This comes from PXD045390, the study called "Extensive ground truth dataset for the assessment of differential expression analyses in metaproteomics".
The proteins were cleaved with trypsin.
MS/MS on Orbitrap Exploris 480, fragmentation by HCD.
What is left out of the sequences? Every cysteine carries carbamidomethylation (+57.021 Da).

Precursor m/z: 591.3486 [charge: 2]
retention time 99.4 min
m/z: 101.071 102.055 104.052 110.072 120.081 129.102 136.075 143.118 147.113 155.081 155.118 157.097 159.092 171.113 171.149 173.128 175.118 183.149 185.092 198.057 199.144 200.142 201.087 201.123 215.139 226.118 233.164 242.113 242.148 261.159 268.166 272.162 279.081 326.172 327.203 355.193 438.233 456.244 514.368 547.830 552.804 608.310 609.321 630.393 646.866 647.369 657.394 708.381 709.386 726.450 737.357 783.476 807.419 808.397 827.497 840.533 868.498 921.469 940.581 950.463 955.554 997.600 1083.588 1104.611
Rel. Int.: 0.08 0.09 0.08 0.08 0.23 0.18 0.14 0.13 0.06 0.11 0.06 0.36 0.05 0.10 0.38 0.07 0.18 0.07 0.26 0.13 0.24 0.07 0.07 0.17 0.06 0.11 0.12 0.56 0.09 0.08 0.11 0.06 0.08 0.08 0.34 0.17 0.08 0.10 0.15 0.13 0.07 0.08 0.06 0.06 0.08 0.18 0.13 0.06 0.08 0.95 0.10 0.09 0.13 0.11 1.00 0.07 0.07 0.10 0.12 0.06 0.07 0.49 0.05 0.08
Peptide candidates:
#1 SPGITPDILLR: very strong, 99%
Formula: C53H92N14O16 | Mass error: +0.9 ppm | Explained intensity: 55% | Backbone bonds with an ion: 7 of 10 | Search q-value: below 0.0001 | Observed mass: 1180.683 Da | Order not fixed by the main ion series: P6-D7
Assigned peaks: 175.118: y1, 514.368: y4, 726.450: y6, 827.497: y7, 940.581: y8, 997.600: y9, 547.830: y10^2, 185.092: b2, 242.113: b3, 355.193: b4, 456.244: b5, 438.233: b5-H2O, 157.097: a2, 327.203: a4, 143.118: int(GI-CO), 155.081: int(PG), 171.113: int(GI), 215.139: int(IT), 268.166: int(PGI), 272.162: int(GIT), 326.172: int(PDI)